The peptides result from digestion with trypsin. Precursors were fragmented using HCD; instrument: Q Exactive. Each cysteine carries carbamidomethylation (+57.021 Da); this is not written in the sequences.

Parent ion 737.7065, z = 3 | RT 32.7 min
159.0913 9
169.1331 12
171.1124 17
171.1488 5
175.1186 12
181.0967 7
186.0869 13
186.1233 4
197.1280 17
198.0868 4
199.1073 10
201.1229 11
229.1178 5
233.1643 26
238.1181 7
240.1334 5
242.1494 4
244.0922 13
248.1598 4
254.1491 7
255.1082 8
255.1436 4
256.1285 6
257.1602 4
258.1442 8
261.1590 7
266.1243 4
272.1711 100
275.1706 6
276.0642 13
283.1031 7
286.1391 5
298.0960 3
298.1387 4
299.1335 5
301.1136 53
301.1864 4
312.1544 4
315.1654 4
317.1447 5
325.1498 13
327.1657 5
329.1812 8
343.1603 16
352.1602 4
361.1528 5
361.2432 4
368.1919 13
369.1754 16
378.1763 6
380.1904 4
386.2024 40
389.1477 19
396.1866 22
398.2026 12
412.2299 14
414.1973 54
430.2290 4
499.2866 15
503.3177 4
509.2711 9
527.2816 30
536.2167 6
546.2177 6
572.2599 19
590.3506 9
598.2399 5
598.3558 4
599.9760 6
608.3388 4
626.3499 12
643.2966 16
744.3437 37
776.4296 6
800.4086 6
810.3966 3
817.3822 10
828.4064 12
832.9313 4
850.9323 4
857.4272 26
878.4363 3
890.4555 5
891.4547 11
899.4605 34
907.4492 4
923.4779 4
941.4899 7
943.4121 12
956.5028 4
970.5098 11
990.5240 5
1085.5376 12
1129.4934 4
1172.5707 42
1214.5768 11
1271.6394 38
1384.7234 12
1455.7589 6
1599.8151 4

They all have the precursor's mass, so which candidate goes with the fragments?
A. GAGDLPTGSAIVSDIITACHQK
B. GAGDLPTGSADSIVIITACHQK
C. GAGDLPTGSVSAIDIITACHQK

A, sequence GAGDLPTGSAIVSDIITACHQK.

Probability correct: 0.99
Fragment annotation: 414.1973 b5 | 301.1136 b4 | 1172.5707 y10 | 386.2024 a5 | 1271.6394 y11 | 744.3437 y6 | 899.4605 y17^2+ | 527.2816 PTGSAI internal | 857.4272 y7 | 396.1866 b5-18 | 572.2599 y4 | 343.1603 PTGS internal | 643.2966 y5 | 412.2299 y3 | 244.0922 AGD internal | 186.0869 b3 | 1384.7234 y12 | 1085.5376 y9 | 970.5098 y8 | 258.1442 y2-17 | 329.1812 GSAI internal | 283.1031 b4-18 | 238.1181 PTG-18 internal | 256.1285 PTG internal | 800.4086 y15^2+ | 275.1706 y2 | 1455.7589 y13 | 286.1391 GDL internal | 317.1447 TGSA internal | 890.4555 y17-18^2+ | 257.1602 y2-18 | 850.9323 y16^2+ | 1599.8151 y15